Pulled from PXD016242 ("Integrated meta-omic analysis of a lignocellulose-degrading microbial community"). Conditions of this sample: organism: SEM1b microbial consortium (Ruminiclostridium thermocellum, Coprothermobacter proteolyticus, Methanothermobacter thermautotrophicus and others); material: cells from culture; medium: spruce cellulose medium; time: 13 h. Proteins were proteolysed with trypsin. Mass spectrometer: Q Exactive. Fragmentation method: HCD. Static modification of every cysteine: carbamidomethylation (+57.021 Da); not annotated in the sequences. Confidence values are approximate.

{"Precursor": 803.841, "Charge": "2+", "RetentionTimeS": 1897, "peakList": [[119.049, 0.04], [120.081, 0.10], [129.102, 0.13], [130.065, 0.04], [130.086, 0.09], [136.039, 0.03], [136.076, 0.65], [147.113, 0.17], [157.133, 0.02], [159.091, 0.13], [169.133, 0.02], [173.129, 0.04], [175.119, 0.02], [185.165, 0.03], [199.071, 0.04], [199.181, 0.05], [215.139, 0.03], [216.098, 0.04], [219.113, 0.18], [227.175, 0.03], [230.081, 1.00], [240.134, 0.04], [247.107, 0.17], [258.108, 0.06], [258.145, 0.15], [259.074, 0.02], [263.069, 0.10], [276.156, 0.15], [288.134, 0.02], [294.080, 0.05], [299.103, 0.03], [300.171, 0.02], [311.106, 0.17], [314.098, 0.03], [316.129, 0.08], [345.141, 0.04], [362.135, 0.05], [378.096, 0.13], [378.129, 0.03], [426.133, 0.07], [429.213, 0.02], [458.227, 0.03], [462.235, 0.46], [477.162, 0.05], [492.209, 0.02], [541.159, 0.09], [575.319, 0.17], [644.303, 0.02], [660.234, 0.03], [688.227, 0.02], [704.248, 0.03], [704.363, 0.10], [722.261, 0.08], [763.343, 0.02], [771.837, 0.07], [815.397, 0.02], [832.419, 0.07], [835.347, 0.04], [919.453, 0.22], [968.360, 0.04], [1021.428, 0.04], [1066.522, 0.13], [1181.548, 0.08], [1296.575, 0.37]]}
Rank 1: YM(ox)DDFSQEIWEK, 99%
Mods: oxidation on M2
Explained intensity: 70%
Source protein: Epoxyqueuosine reductase QueH (queH, A3DBU5)
Location: 62-73
Species: Acetivibrio thermocellus
Neutral mass: 1605.667 Da
Order not fixed by the main ion series: Y1-M2
Identified fragments: 136.08 Imm-Y | 462.24 y3 | 1296.58 y10 | 919.45 y7 | 311.11 b2 | 147.11 y1 | 575.32 y4 | 247.11 b2-CH4SO | 276.16 y2 | 258.15 y2-H2O | 159.09 Imm-W | 129.10 y1-H2O | 1066.52 y8 | 378.10 int. M(ox)DD | 704.36 y5 | 263.07 int. M(ox)D | 120.08 Imm-F | 541.16 b4 | 130.09 y1-NH3 | 1181.55 y9 | 316.13 int. WE | 426.13 b3 | 771.84 prec-CH4SO 2+ | 832.42 y6 | 258.11 int. QE | 362.14 b3-CH4SO | 477.16 b4-CH4SO | 216.10 int. SQ | 968.36 b8-CH4SO | 345.14 int. SQE | 458.23 int. SQEI | 660.23 a5 | 378.13 int. DDF | 300.17 int. IW | 688.23 b5 | 492.21 int. FSQE | 288.13 int. WE-CO | 815.40 y6-NH3 | 429.21 int. EIW